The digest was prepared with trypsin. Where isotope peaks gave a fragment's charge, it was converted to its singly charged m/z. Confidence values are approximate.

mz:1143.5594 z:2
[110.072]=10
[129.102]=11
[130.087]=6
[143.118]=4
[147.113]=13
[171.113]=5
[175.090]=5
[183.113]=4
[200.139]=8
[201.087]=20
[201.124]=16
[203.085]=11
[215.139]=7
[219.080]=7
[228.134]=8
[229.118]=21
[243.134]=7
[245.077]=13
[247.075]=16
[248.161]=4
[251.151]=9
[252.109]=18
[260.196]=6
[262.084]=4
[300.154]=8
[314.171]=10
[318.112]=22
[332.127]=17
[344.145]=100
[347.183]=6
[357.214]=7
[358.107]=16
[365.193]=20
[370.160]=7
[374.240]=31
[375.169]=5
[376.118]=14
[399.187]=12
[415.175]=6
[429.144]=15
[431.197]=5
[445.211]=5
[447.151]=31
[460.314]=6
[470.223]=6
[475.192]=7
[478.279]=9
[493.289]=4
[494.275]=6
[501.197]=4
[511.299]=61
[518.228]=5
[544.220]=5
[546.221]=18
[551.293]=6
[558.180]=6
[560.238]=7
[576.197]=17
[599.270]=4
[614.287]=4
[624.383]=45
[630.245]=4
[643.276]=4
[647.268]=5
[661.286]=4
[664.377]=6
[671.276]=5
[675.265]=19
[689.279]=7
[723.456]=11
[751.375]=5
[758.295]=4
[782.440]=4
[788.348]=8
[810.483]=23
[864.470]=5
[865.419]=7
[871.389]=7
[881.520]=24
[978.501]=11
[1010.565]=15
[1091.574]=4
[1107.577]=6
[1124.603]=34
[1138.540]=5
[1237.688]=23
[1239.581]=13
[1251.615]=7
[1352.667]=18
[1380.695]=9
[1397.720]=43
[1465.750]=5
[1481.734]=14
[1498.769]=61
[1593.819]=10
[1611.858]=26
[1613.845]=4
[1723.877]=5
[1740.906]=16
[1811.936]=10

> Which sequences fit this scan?
VEDMAELTC[+57.0215]LNEASVLHNIK
Confidence in the match: firm, 99%

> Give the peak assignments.
110.072: imm(H)
129.102: y1-H2O
130.087: y1-NH3
147.113: y1
175.090: internal MA-CO
200.139: internal LN-CO
201.087: internal AE
201.124: a2
203.085: internal MA
215.139: internal LT
219.080: internal DM-CO
228.134: internal LN
229.118: b2
243.134: internal EL
245.077: internal ED
247.075: internal DM
251.151: internal LH
252.109: internal HN
260.196: y2
262.084: internal TC[+57.0215]
314.171: internal AEL
318.112: internal DMA
332.127: internal MAE
344.145: b3
357.214: y3-NH3
358.107: internal EDM-H2O
365.193: internal LHN
374.240: y3
375.169: internal LTC[+57.0215]
376.118: internal EDM
445.211: internal MAEL
447.151: internal EDMA
478.279: internal LHNI
493.289: y4-H2O
494.275: y4-NH3
511.299: y4
518.228: a5
546.221: b5
624.383: y5
647.268: a6
675.265: b6
723.456: y6
788.348: b7
810.483: y7
871.389: b8-H2O
881.520: y8
1010.565: y9
1107.577: y10-NH3
1124.603: y10
1237.688: y11
1380.695: y12-NH3
1397.720: y12
1481.734: y13-NH3
1498.769: y13
1611.858: y14
1723.877: y15-NH3
1740.906: y15
1811.936: y16

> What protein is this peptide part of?
LOW QUALITY PROTEIN: myosin heavy chain, non-muscle (LOC118264677, A0A9R0E7Q1, Spodoptera frugiperda), residues 87 to 106; number of other genes with the same peptide: 3.

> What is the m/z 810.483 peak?
That peak, m/z 810.483, is y7: the last 7 residues (SVLHNIK), charge 1+.

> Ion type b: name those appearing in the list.
b2, b3, b5, b6 and b7.

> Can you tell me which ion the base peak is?
m/z 344.145 is labelled b3, which refers to the first 3 residues (VED), charge 1+.